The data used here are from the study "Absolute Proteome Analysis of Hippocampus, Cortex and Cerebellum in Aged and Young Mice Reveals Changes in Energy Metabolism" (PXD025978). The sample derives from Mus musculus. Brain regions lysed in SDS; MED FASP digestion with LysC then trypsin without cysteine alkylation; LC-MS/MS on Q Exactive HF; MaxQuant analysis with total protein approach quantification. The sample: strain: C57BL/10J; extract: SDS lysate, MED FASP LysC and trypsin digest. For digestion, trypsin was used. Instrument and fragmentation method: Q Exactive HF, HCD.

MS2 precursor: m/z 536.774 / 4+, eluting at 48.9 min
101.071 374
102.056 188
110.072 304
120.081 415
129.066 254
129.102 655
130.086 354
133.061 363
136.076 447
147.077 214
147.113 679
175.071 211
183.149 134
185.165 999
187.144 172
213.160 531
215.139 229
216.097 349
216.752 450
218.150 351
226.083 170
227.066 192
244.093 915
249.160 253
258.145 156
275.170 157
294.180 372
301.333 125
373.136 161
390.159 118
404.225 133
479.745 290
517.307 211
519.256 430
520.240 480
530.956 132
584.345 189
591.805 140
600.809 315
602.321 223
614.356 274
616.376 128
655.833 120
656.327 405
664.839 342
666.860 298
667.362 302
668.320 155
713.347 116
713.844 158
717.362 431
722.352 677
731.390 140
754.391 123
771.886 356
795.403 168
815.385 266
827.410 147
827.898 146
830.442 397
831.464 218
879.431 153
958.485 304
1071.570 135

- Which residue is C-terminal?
  Lysine, written K.

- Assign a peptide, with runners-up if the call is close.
  VISSSQVDQEIGFNRHEAK
Confidence: near certain
Other possibilities: none

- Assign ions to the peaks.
  147.113: y1
218.150: y2
754.391: y6
958.485: y8
479.745: y8^2
1071.570: y9
600.809: y10^2
664.839: y11^2
722.352: y12^2
771.886: y13^2
879.431: y15^2
213.160: b2
129.102: y1-H2O
130.086: y1-NH3
591.805: y10-H2O^2
655.833: y11-H2O^2
656.327: y11-NH3^2
713.347: y12-H2O^2
713.844: y12-NH3^2
185.165: a2
147.077: int SS-CO
175.071: int SS
216.097: int SQ
244.093: int DQ
373.136: int DQE
390.159: int SSSQ
101.071: immonium Q
102.056: immonium E
110.072: immonium H
120.081: immonium F

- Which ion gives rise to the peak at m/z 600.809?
  Assignment for m/z 600.809: y10^2, i.e. the last 10 residues (EIGFNRHEAK), charge 2+.

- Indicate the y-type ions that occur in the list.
  y1, y2, y6, y8, y9, y10, y11, y12, y13 and y15.

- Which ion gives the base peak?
  The peak at m/z 185.165 is a2: the first 2 residues (VI), charge 1+, minus CO.